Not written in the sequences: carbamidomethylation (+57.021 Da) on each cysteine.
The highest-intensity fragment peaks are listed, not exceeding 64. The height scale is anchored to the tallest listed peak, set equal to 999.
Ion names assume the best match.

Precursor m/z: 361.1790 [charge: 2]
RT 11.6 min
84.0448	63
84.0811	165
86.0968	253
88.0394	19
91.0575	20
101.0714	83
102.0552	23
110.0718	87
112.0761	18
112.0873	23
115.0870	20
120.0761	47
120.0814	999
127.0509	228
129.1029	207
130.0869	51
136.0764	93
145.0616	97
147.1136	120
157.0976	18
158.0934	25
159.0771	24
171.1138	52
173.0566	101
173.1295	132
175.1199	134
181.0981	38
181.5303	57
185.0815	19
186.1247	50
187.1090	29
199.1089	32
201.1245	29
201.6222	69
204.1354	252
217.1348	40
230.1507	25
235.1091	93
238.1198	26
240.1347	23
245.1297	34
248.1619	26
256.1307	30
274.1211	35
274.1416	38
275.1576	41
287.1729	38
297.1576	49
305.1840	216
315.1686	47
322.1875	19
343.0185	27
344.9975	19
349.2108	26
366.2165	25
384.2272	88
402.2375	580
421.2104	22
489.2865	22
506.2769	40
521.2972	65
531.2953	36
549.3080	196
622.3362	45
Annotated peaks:
- y1 +K, 147.1136
- y2 +G, 204.1354
- y3 +T, 305.1840
- y4 +P, 402.2375
- y4(2+), 201.6222
- y5 +F, 549.3080
- y5(2+), 275.1576
- b2 +GD, 173.0566
- y1-18, 129.1029
- y1-17, 130.0869
- y2-18, 186.1247
- y2-17, 187.1090
- y3-18, 287.1729
- y4-18, 384.2272
- y5-18, 531.2953
- a2, 145.0616
- internal-TG, 159.0771
- internal-PT-28, 171.1138
- internal-PT-18, 181.0981
- internal-PT, 199.1089
- internal-FP-28, 217.1348
- internal-PTG-18, 238.1198
- internal-FP, 245.1297
- internal-PTG, 256.1307
- immonium K-17, 84.0811
- immonium D, 88.0394
- immonium F, 120.0814
Matches:
1. GDFPTGK | almost certain, 99%
PTMs: none; Mass error: -1.1 ppm; Share of listed intensity explained: 64%; Backbone bonds with an ion: 5 of 6; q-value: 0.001; Protein match: Thyroid hormone receptor-associated protein 3 (THRAP3, Q9Y2W1); Organism: Homo sapiens; Precursor neutral mass: 720.343 Da; Residues whose order the peaks leave open: G1-D2

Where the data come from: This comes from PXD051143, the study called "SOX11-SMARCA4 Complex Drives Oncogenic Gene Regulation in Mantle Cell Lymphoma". Source organism: Homo sapiens. Experimental condition: strain: JVM2; material: nuclear protein extract; genotype: BioID2-SOX11 fusion; treatment: doxycycline 0.1 ug/mL and biotin 50 uM; time: 24 h; extract: streptavidin pull-down of biotinylated proteins. Peptides were produced with trypsin as the protease. These are HCD spectra acquired on Orbitrap Fusion Lumos.